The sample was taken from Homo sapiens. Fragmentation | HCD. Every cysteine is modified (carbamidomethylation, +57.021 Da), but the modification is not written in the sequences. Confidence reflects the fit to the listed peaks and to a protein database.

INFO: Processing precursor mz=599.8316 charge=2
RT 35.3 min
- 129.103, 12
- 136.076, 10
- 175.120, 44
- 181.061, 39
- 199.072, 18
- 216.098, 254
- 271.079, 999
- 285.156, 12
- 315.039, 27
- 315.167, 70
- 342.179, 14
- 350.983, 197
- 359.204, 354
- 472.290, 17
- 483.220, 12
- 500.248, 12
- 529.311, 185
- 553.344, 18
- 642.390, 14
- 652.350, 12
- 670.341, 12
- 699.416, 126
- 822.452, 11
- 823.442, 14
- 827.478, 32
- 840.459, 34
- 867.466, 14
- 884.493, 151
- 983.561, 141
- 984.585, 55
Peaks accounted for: 175.12 y1 | 359.20 y3 | 472.29 y4 | 529.31 y5 | 642.39 y6 | 699.42 y7 | 827.48 y8 | 884.49 y9 | 983.56 y10 | 216.10 b2 | 315.17 b3 | 500.25 b5 | 840.46 b9 | 342.18 y3-NH3 | 867.47 y9-NH3 | 199.07 b2-NH3 | 483.22 b5-NH3 | 822.45 b9-H2O | 285.16 QVG internal
Leading candidate: SQVGQGIGIPSR [almost certain]
Elemental formula: C50H87N17O17 | Calculated mass: 1197.6466 Da | Mass error: +1.7 ppm | Explained intensity: 52% | Source protein: CCR4-NOT transcription complex subunit 2 (CNOT2, Q9NZN8) | Residues: 143-154 | Taxon: Homo sapiens | Residues the ladder does not order: S1-Q2, P10-S11